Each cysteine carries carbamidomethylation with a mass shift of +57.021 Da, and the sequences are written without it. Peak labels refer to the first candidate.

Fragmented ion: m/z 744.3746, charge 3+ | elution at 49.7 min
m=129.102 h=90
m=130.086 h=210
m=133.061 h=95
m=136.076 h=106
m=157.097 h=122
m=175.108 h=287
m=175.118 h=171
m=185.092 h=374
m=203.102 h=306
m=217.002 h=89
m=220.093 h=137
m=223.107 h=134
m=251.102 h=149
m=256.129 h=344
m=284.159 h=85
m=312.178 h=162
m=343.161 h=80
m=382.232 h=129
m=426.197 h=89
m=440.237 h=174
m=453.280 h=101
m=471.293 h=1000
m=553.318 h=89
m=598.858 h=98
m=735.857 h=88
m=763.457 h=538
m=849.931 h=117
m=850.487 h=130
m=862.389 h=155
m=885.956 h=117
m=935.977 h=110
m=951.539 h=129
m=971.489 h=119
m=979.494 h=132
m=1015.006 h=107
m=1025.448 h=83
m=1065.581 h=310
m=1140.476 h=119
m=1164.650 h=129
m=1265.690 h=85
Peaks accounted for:
175.108,a2
175.118,y1
185.092,b2-H2O
203.102,b2
256.129,b3-H2O
312.178,y2
343.161,b4-H2O
382.232,y6^2
440.237,y3
553.318,y4
763.457,y6
849.931,y15^2
850.487,y7
935.977,y17^2
951.539,y8
979.494,y18^2
1015.006,y19^2
1065.581,y9
1164.650,y10
1265.690,y11
Ranking:
1. TTASTAGM[+15.9949]QTTVNTSPLLQHR (high, 99%)
Elemental formula: C91H155N29O34S
Monoisotopic mass: 2230.1012 Da
Source protein: Diphosphomevalonate decarboxylase (A0A0F7SN57)
Protein positions: 205-225
Protein's organism: Phaffia rhodozyma
Residues the ladder does not order: T5-A6, G7-T10, P16-L17

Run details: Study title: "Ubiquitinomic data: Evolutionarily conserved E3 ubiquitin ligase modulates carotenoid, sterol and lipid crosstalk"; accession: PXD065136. The sample originates from Phaffia rhodozyma. Conditions of this sample: strain: CBS 6938; genotype: wild type; material: cells; time: 12 h culture; extract: K-ε-GG ubiquitin remnant peptide enrichment. The proteins underwent trypsin digestion. Peptides were fragmented with HCD and the spectra were recorded on Q Exactive HF-X.